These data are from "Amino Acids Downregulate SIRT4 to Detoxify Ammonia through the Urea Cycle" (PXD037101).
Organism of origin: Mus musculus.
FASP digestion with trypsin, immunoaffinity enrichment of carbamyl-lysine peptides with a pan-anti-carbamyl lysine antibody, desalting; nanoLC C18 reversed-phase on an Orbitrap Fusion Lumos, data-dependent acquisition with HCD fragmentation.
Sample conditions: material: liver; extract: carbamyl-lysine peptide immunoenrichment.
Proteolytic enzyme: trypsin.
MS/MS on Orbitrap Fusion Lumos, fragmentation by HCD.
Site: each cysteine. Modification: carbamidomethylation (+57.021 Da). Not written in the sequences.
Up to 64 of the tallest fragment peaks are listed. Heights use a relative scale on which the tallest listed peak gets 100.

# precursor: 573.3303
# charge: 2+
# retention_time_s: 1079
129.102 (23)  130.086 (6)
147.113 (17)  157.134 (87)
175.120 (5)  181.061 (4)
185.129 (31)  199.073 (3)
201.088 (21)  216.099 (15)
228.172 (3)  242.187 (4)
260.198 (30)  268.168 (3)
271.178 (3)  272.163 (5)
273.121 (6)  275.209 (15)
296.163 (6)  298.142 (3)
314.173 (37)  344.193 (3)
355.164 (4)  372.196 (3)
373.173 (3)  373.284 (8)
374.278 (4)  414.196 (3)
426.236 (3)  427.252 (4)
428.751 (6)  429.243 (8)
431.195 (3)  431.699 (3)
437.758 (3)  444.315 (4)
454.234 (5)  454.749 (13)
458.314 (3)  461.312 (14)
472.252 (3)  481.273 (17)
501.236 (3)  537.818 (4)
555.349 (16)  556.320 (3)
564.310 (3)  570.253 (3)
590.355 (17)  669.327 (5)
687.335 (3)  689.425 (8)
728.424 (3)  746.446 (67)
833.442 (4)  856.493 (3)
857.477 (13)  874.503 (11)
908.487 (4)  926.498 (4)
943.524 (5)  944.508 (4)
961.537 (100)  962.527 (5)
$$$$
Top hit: AISQGVESVKK
Certainty: secure, 99%
PTMs: none; Theoretical neutral mass: 1144.6452 Da; Matched intensity: 68%; Bond coverage: 10 of 10; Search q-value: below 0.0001; Protein: Mitochondrial import inner membrane translocase subunit TIM44 (Timm44, O35857); Precursor neutral mass: 1144.646 Da; Order taken from the database: none
Peak assignments:
147.113  y1
275.209  y2
374.278  y3
461.312  y4
590.355  y5
689.425  y6
746.446  y7
874.503  y8
437.758  y8++
961.537  y9
481.273  y9++
537.818  y10++
185.129  b2
272.163  b3
129.102  y1-H2O
130.086  y1-NH3
856.493  y8-H2O
857.477  y8-NH3
428.751  y8-H2O++
429.243  y8-NH3++
943.524  y9-H2O
944.508  y9-NH3
157.134  a2
216.099  internal-SQ
228.172  internal-VK
273.121  internal-SQG
373.173  internal-GVES